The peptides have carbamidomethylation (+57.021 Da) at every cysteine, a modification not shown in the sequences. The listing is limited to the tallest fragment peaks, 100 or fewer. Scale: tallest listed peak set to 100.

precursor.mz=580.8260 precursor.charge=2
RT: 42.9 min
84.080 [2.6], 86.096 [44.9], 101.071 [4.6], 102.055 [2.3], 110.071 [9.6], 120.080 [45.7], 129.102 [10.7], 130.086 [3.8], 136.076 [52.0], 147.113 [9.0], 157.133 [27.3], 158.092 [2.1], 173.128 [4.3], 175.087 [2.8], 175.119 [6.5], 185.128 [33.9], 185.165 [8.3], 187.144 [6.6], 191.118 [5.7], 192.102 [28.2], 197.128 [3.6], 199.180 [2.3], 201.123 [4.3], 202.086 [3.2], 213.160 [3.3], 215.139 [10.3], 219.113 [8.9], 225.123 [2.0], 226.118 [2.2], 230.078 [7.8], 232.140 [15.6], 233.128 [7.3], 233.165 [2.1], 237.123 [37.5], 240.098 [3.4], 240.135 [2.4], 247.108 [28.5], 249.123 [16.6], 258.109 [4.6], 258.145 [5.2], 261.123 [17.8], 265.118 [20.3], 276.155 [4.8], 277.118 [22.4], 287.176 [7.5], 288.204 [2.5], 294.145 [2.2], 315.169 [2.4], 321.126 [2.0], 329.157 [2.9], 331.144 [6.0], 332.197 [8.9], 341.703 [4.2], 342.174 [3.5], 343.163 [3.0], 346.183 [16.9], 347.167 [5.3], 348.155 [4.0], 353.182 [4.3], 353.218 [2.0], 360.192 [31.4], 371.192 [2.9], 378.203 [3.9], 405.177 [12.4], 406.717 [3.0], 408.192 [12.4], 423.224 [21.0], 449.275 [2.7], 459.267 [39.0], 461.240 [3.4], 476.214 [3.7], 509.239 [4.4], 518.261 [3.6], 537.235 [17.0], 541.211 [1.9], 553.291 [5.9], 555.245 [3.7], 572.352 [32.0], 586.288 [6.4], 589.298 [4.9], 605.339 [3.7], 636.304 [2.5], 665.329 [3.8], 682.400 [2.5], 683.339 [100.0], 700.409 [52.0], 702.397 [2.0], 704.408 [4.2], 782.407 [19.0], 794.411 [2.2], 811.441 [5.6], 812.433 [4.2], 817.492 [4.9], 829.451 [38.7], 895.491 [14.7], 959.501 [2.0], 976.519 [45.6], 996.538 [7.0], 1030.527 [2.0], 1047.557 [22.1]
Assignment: IAFEQILNGR - 99%
Formula: C52H85N15O15
Theoretical neutral mass: 1159.6350 Da
Intensity explained: 42%
Cleavages seen: 9 of 9
Protein: 5'-nucleotidase SurE (surE, A0A1P8JMH6)
Position in protein: 82-91
Species: Prevotella intermedia
Stretches of unproven order: none
Explained peaks: imm. L/I (86.096); imm. Q (101.071); imm. E (102.055); imm. F (120.080); a2 (157.133); y1-NH3 (158.092); y1 (175.119); b2 (185.128); y2 (232.140); y3-NH3 (329.157); b3 (332.197); y3 (346.183); internal AFE (348.155); internal EQI-H2O (353.182); internal EQI (371.192); internal FEQ (405.177); y7-NH3²⁺ (406.717); y4 (459.267); b4 (461.240); internal AFEQ (476.214); internal FEQI (518.261); y5 (572.352); b5 (589.298); y6 (700.409); y7-H2O (811.441); y7-NH3 (812.433); y7 (829.451); y8-NH3 (959.501); y8 (976.519); y9-NH3 (1030.527); y9 (1047.557)
Probable second peptide in the scan: YTLVPYFEK (2+, m/z 580.30): y1 (147.113); b2 (265.118); y2 (276.155); b3 (378.203); y3 (423.224); y4 (586.288); y5 (683.339); y6 (782.407); y7 (895.491); y8 (996.538)

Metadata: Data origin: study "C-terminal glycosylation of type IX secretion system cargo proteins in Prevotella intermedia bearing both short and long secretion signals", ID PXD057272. Material from Prevotella intermedia ATCC 25611 = DSM 20706 was analysed. Experimental condition: strain: ATCC 25611; medium: brain-heart infusion and tryptic soy broth with hemin, vitamin K and cysteine; time: 24 h growth. Cleaved with trypsin. These spectra were measured on Orbitrap Fusion Lumos.